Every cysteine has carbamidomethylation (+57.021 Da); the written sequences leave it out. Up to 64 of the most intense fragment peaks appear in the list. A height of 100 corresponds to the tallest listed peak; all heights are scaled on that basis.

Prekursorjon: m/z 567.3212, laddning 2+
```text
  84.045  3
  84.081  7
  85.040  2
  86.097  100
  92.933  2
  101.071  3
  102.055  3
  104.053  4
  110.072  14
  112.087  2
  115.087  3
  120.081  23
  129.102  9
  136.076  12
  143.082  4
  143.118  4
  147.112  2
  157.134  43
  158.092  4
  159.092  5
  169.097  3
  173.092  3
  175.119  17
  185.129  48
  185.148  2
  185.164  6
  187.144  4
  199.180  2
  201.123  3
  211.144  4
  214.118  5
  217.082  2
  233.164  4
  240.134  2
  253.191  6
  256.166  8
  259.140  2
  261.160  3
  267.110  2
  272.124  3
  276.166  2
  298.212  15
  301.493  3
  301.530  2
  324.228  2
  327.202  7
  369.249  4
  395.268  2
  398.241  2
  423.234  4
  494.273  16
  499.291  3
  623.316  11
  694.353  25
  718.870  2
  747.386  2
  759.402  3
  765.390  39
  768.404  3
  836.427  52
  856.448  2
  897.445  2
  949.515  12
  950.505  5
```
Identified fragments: 175.119 -> y1 +R, 276.166 -> y2 +T, 423.234 -> y3 +F, 494.273 -> y4 +A, 623.316 -> y5 +E, 694.353 -> y6 +A, 765.390 -> y7 +A, 836.427 -> y8 +A, 949.515 -> y9 +I, 185.129 -> b2 +AL, 298.212 -> b3 +I, 369.249 -> b4 +A, 158.092 -> y1-17, 259.140 -> y2-17, 747.386 -> y7-18, 157.134 -> a2, 115.087 -> int. AA-28, 143.082 -> int. AA, 214.118 -> int. AAA, 256.166 -> int. IAA, 272.124 -> int. AAE, 327.202 -> int. IAAA, 84.045 -> imm. E-18, 86.097 -> imm. L/I, 102.055 -> imm. E, 112.087 -> imm. R-17, 120.081 -> imm. F
Putative peptide: ALIAAAEAFTR 99%
Backbone bonds with an ion: 9 of 10
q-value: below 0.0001
Species: Streptomyces peucetius
Observed mass: 1132.628 Da

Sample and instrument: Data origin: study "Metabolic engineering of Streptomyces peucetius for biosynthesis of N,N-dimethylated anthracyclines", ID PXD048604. The sample material stems from Streptomyces peucetius subsp. caesius. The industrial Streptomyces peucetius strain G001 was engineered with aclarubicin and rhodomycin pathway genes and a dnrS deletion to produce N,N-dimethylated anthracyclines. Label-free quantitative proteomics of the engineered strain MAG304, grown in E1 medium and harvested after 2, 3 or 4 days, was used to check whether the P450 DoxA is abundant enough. Protease: trypsin. Acquisition details: instrument Q Exactive HF, fragmentation HCD.